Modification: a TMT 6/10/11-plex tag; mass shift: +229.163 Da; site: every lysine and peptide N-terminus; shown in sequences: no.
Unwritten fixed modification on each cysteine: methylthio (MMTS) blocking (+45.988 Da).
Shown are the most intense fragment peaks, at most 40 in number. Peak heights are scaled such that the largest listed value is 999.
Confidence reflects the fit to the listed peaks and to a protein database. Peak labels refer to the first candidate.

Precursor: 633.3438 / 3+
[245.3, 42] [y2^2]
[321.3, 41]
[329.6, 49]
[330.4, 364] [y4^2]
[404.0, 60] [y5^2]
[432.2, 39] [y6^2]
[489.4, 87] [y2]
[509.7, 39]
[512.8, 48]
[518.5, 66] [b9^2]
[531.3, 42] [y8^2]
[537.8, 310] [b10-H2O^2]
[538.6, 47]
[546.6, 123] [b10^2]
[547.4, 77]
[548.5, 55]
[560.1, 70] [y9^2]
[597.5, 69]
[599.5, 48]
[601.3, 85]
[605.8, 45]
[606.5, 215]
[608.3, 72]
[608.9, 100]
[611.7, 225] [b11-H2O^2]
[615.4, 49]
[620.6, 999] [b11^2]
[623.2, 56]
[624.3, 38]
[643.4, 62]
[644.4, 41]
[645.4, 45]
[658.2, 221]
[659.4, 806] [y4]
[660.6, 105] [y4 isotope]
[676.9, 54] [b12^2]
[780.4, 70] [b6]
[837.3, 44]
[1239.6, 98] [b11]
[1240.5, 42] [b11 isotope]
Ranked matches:
1) GPNGPQGPTGFP[+15.9949]GP[+15.9949]K (prob. 0.90)
Modified residues: oxidation on P12 and oxidation on P14; Theoretical neutral mass: 1897.0100 Da; Error: -0.2 ppm; Share of listed intensity explained: 70%; Bonds covered: 7 of 14; From protein: Collagen alpha-1(V) chain (COL5A1, P20908); Taxon: Homo sapiens; Measured neutral mass: 1897.010 Da; Order not shown by the fragments: G1-Q6, P8-T9, P14-K15

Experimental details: The biological material was derived from Homo sapiens. Peptides were produced with trypsin as the protease. The measurements used Orbitrap Fusion Lumos as the mass spectrometer and CID for fragmentation. Fragments were measured at unit resolution, so match them within 0.5 m/z.